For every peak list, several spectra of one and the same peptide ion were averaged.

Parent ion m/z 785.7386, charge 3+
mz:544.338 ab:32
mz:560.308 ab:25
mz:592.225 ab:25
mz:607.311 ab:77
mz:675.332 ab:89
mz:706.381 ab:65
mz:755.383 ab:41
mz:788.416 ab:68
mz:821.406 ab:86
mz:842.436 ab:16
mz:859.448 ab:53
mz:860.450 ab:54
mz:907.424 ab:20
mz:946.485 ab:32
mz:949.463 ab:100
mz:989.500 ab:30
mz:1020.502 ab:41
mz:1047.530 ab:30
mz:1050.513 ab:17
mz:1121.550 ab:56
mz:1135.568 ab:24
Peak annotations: b5 = 544.338, y5 = 607.311, y6 = 706.381, b8-H2O = 755.383, y7 = 821.406, b9-H2O = 842.436, b9 = 860.450, y8 = 949.463, b10-H2O = 989.500, y9 = 1020.502, y10 = 1121.550, b11 = 1135.568
ID: VIAFIGDGSFQVTAQDVSTMLR
How sure: 0.90
Calculated mass: 2354.1940 Da; Explained intensity: 63%; Bond coverage: 9 of 21; Residues the ladder does not order: V1-I5, G6-S9, F10-Q11, S18-R22

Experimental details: The analysed material came from Zea mays. How were the ions fragmented? By CID.